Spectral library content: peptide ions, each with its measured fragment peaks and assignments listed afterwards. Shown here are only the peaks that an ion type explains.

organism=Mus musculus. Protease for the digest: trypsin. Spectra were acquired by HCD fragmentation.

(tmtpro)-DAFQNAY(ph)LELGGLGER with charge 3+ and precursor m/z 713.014
- 120.08=45 "Imm-F"
- 136.08=9 "Imm-Y"
- 158.09=9 "y1-NH3+"
- 175.12=20 "y1+"
- 216.04=41 "Imm-Y(ph)"
- 243.11=12 "QN internal"
- 243.13=10 "LE internal"
- 315.07=19 "AY(ph) internal"
- 361.18=23 "y3+"
- 420.24=22 "b1+"
- 491.28=89 "b2+"
- 531.29=20 "y5+"
- 588.31=82 "y6+"
- 610.35=16 "a3+"
- 638.35=100 "b3+"
- 701.39=74 "y7+"
- 766.40=65 "b4+"
- 812.43=14 "y8-H2O+"
- 830.44=56 "y8+"
- 880.45=33 "b5+"
- 934.46=9 "b6-NH3+"
- 943.52=68 "y9+"
- 951.49=19 "b6+"
- 1177.49=14 "b7-NH3+"
- 1186.55=46 "y10+"
- 1194.51=13 "b7+"
- 1257.59=13 "y11+"
- 1371.63=11 "y12+"
Match confidence: 0.99